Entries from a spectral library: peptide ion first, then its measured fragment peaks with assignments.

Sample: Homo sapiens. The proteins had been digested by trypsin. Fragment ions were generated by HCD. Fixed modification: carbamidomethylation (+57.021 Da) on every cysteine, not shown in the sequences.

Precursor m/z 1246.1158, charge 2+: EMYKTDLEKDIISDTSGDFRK
129.103 156 y1-H2O
136.077 73 Y immonium
233.097 60 a2
261.092 91 b2
292.168 125 YK internal
303.217 17 y2
304.179 11 FR internal
322.188 139
322.221 10
424.160 21 b3
450.286 732 y3
508.245 14 YKTD internal
552.258 41 b4
587.310 39
607.803 11
617.280 24
621.324 11
622.337 45 y5
635.290 39 b5-H2O
653.305 75 b5
682.323 23
709.368 52 y6
733.303 14
750.310 84 b6-H2O
751.332 13
768.330 197 b6
810.415 433 y7
810.557 16
853.418 21 a7
863.409 40 b7-H2O
881.417 60 b7
882.410 16
884.388 13
925.439 71 y8
970.500 49 y17++
974.410 13
975.453 13
992.455 24 b8-H2O
1010.448 93 b8
1012.476 275 y9
1026.038 14 y18-NH3++
1034.538 85 y18++
1035.527 80
1107.555 15 y10-H2O
1116.066 111 y19++
1120.546 16 b9-H2O
1125.569 169 y10
1126.558 76
1138.561 83 b9
1164.063 49 b20-H2O++
1173.062 157 b20++
1181.606 59 y20++
1182.069 329
1216.103 23
1219.103 18
1220.612 19 y11-H2O
1224.101 43
1225.572 21
1228.107 146
1235.575 61 b10-H2O
1237.118 999 precursor-H2O++
1239.641 127
1240.659 40
1253.587 133 b10
1254.574 90
1353.674 230 y12
1366.669 87 b11
1461.743 19 b12-H2O
1464.760 19 y13-NH3
1479.746 125 b12
1481.775 212 y13
1482.757 139
1483.778 43
1610.819 110 y14
1611.796 83
1612.843 18
1663.811 34 b14-H2O
1664.820 42 b14-H2O 13C
1681.807 132 b14
1723.895 132 y15
1725.939 44
1838.945 62 y16
1939.963 124 y17
2023.953 61 b18-H2O
2041.935 143 b18
2043.960 47
Reliability: 99%

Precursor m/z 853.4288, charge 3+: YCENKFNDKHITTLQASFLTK
101.072 87 Q immonium
102.056 90 E immonium
110.072 327 H immonium
119.049 17
120.081 302 F immonium
126.055 26
127.087 21
129.066 24
129.103 999 y1-H2O
130.087 110 y1-NH3
133.043 27 C(cam) immonium
136.076 503 Y immonium
138.055 65
141.102 27
143.118 32
147.113 187 y1
155.081 31
155.118 18
157.084 32
159.077 24
166.061 21
169.097 21
171.113 79
173.128 32
175.119 73
181.097 326
183.114 19
186.125 60
187.072 25
187.107 23
187.144 39
197.129 31
198.123 29
199.108 20
200.140 20
201.088 20
201.122 17
207.112 67
209.540 18
212.139 23
213.087 26
215.139 71
216.097 22
216.134 54
223.155 92
226.119 100
228.134 31
230.150 33 y2-H2O
231.124 184
233.091 25
242.150 22
243.146 23
248.161 193 y2
251.151 92
256.127 69
259.094 24
298.176 20 y5++
316.115 22
324.100 124 b2
327.166 35
341.185 19
361.243 36 y3
362.135 32
404.226 24
427.231 22
453.144 32 b3
477.218 20
504.252 22
505.244 24 KFND internal
508.315 37 y4
546.257 19
566.331 23
572.242 19
577.289 24
578.258 25
595.343 75 y5
610.359 25
619.282 22
624.288 77
645.362 26
654.795 26
659.785 90 b10-H2O++
666.377 37 y6
711.341 22
755.380 22
795.447 24
842.352 31 b6
864.000 21
907.519 23 y8
978.439 26
1008.575 33 y9
1009.556 27
1016.528 35
1017.518 26
1071.411 40 b8
1091.580 22
1109.624 152 y10
1179.597 87
1199.531 25 b9
1222.694 63 y11
Reliability: 99%